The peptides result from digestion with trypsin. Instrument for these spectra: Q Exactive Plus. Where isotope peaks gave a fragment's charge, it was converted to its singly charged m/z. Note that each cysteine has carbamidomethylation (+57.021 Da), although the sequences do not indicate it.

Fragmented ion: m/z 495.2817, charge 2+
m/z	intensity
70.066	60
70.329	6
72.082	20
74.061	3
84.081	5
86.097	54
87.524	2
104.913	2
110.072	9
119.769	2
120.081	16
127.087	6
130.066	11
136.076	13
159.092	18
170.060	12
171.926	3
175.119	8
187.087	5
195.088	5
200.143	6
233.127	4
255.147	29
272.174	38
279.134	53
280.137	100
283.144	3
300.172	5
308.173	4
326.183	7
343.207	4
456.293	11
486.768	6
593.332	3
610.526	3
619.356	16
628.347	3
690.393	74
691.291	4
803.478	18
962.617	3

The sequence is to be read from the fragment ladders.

Charge 2+ and m/z 495.2817 put the neutral mass of the precursor at 988.549 Da.

Series: y; read from: C-terminus; start: water plus a proton (19.018):
y1 175.119: +156.101 = R
y2 272.174: +97.055 = P
y3 343.207: +71.033 = A
y4 456.293: +113.086 = L/I
y5 619.356: +163.063 = Y
y6 690.393: +71.037 = A
y7 803.478: +113.085 = L/I
Interval from the last y ion to the full peptide (MH+): 186.08 = W

Sequence matched: WLAYLAPR (theoretical mass 988.549 Da). These steps cannot tell L from I.

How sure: near certain
Matched peaks: 175.119 = y1, 272.174 = y2, 343.207 = y3, 456.293 = y4, 619.356 = y5, 690.393 = y6, 803.478 = y7, 300.172 = b2, 255.147 = y2-NH3, 326.183 = y3-NH3, 486.768 = precursor-NH3^2, 70.066 = P immonium, 86.097 = L/I immonium, 136.076 = Y immonium, 159.092 = W immonium